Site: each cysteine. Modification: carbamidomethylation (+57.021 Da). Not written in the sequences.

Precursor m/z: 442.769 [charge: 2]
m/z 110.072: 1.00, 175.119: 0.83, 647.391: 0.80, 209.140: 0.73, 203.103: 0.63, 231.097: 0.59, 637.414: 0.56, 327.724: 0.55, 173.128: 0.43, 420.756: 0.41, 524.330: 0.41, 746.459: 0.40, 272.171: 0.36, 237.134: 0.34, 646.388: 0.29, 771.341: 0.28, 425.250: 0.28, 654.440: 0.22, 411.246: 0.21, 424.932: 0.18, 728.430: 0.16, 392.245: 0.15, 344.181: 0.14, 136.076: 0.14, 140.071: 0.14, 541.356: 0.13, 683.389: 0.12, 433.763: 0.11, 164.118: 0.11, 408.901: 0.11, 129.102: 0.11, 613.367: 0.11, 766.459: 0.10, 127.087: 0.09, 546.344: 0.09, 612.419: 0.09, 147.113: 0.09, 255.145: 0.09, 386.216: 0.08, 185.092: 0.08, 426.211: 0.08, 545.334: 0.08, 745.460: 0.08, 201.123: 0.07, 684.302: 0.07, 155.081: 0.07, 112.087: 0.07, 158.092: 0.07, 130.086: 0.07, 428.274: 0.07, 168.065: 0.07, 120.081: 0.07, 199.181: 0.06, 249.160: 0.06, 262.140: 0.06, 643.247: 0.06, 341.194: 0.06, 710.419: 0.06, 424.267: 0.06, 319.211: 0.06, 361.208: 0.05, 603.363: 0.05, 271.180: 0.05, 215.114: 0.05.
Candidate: TELLRPR (99%)
Calculated mass: 883.5240 Da; Explained intensity: 42%; Backbone bonds with an ion: 6 of 6; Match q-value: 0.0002; Measured neutral mass: 883.523 Da
Labelled peaks:
m/z 112.09: Imm-R-NH3
m/z 158.09: y1-NH3
m/z 175.12: y1
m/z 203.10: a2
m/z 231.10: b2
m/z 255.15: y2-NH3
m/z 271.18: y4^2
m/z 272.17: y2
m/z 319.21: y5-NH3^2
m/z 327.72: y5^2
m/z 344.18: b3
m/z 392.25: y6^2
m/z 411.25: y3-NH3
m/z 428.27: y3
m/z 433.76: prec-H2O^2
m/z 524.33: y4-NH3
m/z 541.36: y4
m/z 613.37: b5
m/z 637.41: y5-NH3
m/z 654.44: y5
m/z 710.42: b6
m/z 766.46: y6-NH3

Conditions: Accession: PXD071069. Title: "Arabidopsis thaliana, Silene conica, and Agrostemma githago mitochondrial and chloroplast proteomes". Recorded for this sample: organism: Arabidopsis thaliana; strain: Col-0; material: purified chloroplasts from rosette leaves; time: about 9 weeks after sowing; medium: potting mix, short day (10 h light); extract: PreOmics iST lysis, S-trap tryptic digest. Protein cleavage by trypsin. Fragmentation by HCD; spectra measured on Q Exactive HF.